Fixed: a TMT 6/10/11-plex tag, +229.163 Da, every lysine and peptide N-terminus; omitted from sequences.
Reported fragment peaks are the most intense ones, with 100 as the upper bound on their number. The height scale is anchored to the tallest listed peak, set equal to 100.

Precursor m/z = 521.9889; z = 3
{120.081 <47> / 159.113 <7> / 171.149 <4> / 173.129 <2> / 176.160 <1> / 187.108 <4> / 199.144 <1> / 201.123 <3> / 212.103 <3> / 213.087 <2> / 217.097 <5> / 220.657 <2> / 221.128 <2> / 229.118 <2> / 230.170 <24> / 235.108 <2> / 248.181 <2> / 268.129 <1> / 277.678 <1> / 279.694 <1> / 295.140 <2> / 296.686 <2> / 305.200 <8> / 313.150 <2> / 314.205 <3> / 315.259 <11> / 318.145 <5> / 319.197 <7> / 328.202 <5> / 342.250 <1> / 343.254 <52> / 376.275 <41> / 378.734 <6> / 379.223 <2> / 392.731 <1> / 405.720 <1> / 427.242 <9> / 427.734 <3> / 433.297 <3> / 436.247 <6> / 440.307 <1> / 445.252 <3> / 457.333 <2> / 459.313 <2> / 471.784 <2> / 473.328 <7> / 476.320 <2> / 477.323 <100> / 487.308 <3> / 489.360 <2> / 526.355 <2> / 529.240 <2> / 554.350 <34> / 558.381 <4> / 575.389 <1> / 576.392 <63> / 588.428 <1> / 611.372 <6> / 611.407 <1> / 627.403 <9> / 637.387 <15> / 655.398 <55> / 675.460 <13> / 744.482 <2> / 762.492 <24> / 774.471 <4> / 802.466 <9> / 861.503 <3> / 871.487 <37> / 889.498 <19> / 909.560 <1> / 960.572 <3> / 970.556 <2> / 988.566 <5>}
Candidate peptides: {"IPNTFSVVTK": "99%"}
Chemical formula: C67[13C]8H124N14[15N]2O19
Monoisotopic mass: 1562.9438 Da
Mass error: +0.7 ppm
Matched intensity: 85%
Cleavages seen: 9 of 9
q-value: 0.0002
Protein's organism: Drosophila melanogaster
Measured neutral mass: 1562.945 Da
Fragment ions: 376.275 = y1 | 477.323 = y2 | 576.392 = y3 | 675.460 = y4 | 762.492 = y5 | 909.560 = y6 | 343.254 = b1 | 440.307 = b2 | 554.350 = b3 | 655.398 = b4 | 802.466 = b5 | 889.498 = b6 | 988.566 = b7 | 459.313 = y2-H2O | 558.381 = y3-H2O | 279.694 = y3-H2O++ | 744.482 = y5-H2O | 637.387 = b4-H2O | 871.487 = b6-H2O | 970.556 = b7-H2O | 315.259 = a1 | 526.355 = a3 | 627.403 = a4 | 774.471 = a5 | 861.503 = a6 | 960.572 = a7 | 159.113 = int(SV-CO) | 171.149 = int(VV-CO) | 173.129 = int(VT-CO) | 187.108 = int(SV) | 199.144 = int(VV) | 201.123 = int(VT) | 212.103 = int(PN) | 217.097 = int(FS-H2O) | 235.108 = int(FS) | 295.140 = int(PNT-H2O) | 313.150 = int(PNT) | 120.081 = immonium F | 230.170 = cleaved tag

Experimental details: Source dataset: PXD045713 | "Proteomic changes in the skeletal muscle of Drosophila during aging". Taxonomy: Drosophila melanogaster. Experimental condition: run type: fraction series; strain: w1118; material: thorax (skeletal muscle), male; mixed conditions: age 1 week and 8 weeks; fraction: 13. The digestion used trypsin. Spectra from Orbitrap Fusion, fragmentation method HCD.